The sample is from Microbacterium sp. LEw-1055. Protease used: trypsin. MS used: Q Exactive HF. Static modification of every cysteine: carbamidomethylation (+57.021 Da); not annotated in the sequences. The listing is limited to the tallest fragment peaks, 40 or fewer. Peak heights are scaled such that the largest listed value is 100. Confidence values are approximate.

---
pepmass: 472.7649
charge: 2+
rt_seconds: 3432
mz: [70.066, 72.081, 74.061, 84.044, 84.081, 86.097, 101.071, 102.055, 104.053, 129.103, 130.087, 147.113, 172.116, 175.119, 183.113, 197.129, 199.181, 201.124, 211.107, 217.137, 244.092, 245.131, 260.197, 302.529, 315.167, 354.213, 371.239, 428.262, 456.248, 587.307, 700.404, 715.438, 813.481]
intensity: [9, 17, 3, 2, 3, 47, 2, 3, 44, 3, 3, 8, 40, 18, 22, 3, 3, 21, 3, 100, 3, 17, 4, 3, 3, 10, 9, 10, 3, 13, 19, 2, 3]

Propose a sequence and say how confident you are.
MLLDTPVR
How sure: secure
Next best: nothing close

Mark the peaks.
70.066 (Imm-P); 72.081 (Imm-V); 74.061 (Imm-T); 86.097 (Imm-L/I); 104.053 (Imm-M); 175.119 (y1); 197.129 (int PV); 217.137 (a2); 245.131 (b2); 354.213 (y3-NH3); 371.239 (y3); 587.307 (y5); 700.404 (y6); 813.481 (y7)